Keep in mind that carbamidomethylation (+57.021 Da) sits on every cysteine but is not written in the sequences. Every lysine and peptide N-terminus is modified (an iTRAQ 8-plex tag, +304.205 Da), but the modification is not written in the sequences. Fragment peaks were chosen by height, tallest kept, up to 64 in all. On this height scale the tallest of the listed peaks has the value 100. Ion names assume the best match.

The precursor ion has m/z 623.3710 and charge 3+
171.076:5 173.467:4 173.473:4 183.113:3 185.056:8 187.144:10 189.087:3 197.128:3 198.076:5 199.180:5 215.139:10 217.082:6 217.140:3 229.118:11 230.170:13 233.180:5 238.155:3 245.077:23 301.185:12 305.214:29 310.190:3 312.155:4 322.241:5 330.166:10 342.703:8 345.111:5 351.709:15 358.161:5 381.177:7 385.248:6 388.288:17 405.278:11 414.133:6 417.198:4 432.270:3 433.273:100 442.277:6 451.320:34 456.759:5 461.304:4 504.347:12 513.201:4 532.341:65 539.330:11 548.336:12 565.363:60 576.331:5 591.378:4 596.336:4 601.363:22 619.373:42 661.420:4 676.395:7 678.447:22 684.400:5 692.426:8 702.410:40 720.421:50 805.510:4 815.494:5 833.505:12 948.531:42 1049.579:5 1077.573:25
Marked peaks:
* 433.273 = b1
* 532.341 = b2
* 565.363 = y2
* 720.421 = b4
* 948.531 = b6
* 619.373 = b3
* 702.410 = b4-H2O
* 451.320 = y1
* 305.214 = intact tag
* 1077.573 = b7
* 245.077 = int(DE)
* 678.447 = y3
* 601.363 = b3-H2O
* 504.347 = a2
* 548.336 = y2-NH3
* 833.505 = b5
* 405.278 = a1
* 229.118 = int(LD)
* 187.144 = int(TL-CO)
* 215.139 = int(TL)
* 330.166 = int(TLD)
* 692.426 = a4
* 217.082 = int(DE-CO)
* 171.076 = int(ST-H2O)
* 358.161 = int(LDE)
* 815.494 = b5-H2O
* 1049.579 = a7
* 312.155 = int(TLD-H2O)
* 661.420 = y3-NH3
* 417.198 = int(STLD)
* 805.510 = a5
* 591.378 = a3
* 189.087 = int(ST)
* 197.128 = int(TL-H2O)
Possible identities:
* QVSTLDELLNK [high, 99%]
Mods: only the fixed ones
Chemical formula: C68[13C]14H142N20[15N]2O26
Error: +1.9 ppm
Explained intensity: 78%
Order not shown by the fragments: none

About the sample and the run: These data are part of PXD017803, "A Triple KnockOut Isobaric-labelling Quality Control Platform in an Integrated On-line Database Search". Sample origin: Saccharomyces cerevisiae. Protein cleavage by trypsin. Dissociation method: HCD.